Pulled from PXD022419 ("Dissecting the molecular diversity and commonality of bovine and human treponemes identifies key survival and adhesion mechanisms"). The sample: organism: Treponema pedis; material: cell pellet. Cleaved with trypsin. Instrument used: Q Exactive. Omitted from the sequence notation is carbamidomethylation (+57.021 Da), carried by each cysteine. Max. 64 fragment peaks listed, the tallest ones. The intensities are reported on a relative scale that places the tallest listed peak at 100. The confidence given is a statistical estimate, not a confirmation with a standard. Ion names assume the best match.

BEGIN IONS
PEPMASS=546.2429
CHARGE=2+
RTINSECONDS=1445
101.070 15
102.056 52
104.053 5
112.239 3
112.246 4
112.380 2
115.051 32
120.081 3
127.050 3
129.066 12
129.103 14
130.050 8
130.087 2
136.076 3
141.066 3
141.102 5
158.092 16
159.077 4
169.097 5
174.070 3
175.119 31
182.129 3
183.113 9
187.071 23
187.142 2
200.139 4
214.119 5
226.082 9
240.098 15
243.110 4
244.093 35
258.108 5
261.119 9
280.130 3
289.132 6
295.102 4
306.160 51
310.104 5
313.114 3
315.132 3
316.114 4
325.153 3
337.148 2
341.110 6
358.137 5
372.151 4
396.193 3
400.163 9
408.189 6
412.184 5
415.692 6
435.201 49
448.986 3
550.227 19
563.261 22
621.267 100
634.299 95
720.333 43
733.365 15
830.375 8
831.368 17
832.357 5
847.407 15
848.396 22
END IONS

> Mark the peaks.
175.119 = y1 +R, 306.160 = y2 +M, 435.201 = y3 +E, 550.227 = y4 +D, 621.267 = y5 +A, 720.333 = y6 +V, 848.396 = y7 +Q, 115.051 = b2 +GG, 244.093 = b3 +E, 372.151 = b4 +Q, 158.092 = y1-NH3, 289.132 = y2-NH3, 830.375 = y7-H2O, 831.368 = y7-NH3, 415.692 = y7-H2O²⁺, 226.082 = b3-H2O, 159.077 = internal GE-CO, 187.071 = internal GE, 240.098 = internal EQ-H2O, 258.108 = internal EQ, 315.132 = internal GEQ, 316.114 = internal ADE, 101.070 = Imm-Q, 102.056 = Imm-E, 104.053 = Imm-M

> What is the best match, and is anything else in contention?
  GGEQVADEMR [firm]

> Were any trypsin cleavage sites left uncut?
Missed sites: 0.

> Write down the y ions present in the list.
y1, y2, y3, y4, y5, y6 and y7.

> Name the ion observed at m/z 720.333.
The ion y6 accounts for m/z 720.333: the last 6 residues (VADEMR), charge 1+.

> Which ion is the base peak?
The ion observed at m/z 621.267 is y5. It represents the last 5 residues (ADEMR), charge 1+.